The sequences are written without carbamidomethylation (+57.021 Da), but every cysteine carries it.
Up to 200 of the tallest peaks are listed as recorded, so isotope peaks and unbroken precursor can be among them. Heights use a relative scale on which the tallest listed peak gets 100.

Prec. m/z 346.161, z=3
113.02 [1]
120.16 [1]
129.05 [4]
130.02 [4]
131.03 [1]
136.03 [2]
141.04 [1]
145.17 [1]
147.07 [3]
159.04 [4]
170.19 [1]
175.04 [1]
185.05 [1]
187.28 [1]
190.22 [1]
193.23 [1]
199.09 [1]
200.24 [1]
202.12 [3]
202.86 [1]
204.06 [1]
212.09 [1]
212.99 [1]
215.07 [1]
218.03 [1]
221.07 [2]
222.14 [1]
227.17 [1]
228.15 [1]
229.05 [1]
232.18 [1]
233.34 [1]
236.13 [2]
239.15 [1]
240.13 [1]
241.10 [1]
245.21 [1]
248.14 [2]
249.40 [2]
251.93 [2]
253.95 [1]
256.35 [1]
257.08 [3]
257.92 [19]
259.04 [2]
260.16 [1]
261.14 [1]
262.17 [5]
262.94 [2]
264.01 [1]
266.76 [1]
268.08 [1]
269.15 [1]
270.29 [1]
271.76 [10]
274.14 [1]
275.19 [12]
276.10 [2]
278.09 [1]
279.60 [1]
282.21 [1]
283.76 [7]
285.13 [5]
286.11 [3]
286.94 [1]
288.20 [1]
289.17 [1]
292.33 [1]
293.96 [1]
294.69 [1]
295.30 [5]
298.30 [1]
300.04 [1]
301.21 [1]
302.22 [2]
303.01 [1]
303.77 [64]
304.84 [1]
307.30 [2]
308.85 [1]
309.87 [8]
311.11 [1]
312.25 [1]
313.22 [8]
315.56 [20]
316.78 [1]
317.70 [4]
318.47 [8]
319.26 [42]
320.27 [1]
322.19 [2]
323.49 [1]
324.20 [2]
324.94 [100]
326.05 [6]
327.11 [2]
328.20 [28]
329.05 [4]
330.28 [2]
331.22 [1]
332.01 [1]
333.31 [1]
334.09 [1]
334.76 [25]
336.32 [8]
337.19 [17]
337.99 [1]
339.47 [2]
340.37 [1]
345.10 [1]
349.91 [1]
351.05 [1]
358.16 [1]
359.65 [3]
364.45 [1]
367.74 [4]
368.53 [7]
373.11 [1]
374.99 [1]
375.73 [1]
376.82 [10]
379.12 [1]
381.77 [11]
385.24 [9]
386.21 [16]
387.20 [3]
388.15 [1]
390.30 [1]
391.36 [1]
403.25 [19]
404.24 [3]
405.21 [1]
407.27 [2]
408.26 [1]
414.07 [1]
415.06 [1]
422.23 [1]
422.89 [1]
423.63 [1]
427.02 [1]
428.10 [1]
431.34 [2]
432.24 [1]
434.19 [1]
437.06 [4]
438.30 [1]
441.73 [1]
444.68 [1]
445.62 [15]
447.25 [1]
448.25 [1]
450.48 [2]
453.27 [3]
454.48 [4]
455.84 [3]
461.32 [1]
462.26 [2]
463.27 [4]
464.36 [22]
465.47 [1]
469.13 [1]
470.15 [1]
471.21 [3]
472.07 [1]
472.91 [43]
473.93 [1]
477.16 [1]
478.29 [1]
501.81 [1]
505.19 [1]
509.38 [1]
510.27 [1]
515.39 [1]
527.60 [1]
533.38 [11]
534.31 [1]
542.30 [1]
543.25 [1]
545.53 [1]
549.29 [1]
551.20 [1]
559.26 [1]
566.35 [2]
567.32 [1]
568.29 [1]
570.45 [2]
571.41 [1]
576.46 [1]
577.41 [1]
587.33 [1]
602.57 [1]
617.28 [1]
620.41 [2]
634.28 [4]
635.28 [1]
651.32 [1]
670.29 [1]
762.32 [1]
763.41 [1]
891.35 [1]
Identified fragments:
ion	m/z
y(1)	147.07
y(2)	275.19
y(3)	403.25
y(4) 2+	283.76
y(5) 2+	376.82
b(2)	285.13
b(3)	471.21
b(4)	634.28
b(4) 2+	317.70
b(5) 2+	381.77
y(3)-H2O	385.24
y(3)-NH3	386.21
b(6) 2+ or y(6) 2+	445.62
immonium W	159.04
y(3)-NH3 isotope	387.20
y(3) isotope	404.24
b(3) isotope	472.07
b(4) isotope	635.28
Matches:
  M(+15.99)HWYQQK, 90%
  MH(+15.99)WYQQK, 5%
Positional isomers that this scan does not fully resolve.
PTMs: oxidation on M1 | Calculated mass: 1035.4596 Da | Intensity explained: 17% | Bonds covered: 5 of 6 | Termini: one end was not made by the enzyme | Order not shown by the fragments: M1-H2

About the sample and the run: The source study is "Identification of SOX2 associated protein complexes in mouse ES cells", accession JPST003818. Source organism: Mus musculus. The sample: strain: E14 embryonic stem cells; material: whole-cell extract; genotype: stable expression of Flag-HA-tagged SOX2; treatment: pull-down bait: Flag-HA-SOX2; extract: tandem affinity purification (anti-Flag M2, anti-HA), SDS-PAGE gel band. Peptides were generated by digestion with trypsin. The mass spectrometer was LTQ Orbitrap Velos Pro. MS2 resolution: low (0.5 m/z tolerance).